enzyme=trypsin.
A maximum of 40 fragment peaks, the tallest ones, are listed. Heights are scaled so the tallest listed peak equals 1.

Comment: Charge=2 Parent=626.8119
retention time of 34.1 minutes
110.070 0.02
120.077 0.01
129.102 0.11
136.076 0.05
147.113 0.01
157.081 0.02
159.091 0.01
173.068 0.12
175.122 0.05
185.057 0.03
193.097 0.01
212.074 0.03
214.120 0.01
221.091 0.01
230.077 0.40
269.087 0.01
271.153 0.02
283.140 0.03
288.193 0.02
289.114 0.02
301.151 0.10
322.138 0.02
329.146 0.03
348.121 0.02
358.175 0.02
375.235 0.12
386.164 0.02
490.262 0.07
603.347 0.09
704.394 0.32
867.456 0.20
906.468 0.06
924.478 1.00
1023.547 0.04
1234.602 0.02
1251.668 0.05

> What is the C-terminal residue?
Arginine, written R.

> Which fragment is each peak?
375.235: y3+ +SLR; 490.262: y4+ +D; 603.347: y5+ +I; 704.394: y6+ +T; 867.456: y7+ +Y; 924.478: y8+ +G; 1023.547: y9+ +V; 230.077: b3+ +DGG; 329.146: b4+ +V; 386.164: b5+ +G; 906.468: y8-H2O+; 301.151: a4+; 193.097: GY-CO internal; 214.120: GGV internal; 221.091: GY internal; 322.138: GYT internal; 136.076: immonium Y

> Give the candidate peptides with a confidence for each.
DGGVGYTIDSLR
Reliability: confident

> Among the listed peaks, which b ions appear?
b3, b4 and b5.

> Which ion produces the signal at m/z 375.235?
The signal at m/z 375.235 is annotated y3+: the last 3 residues (SLR), charge 1+.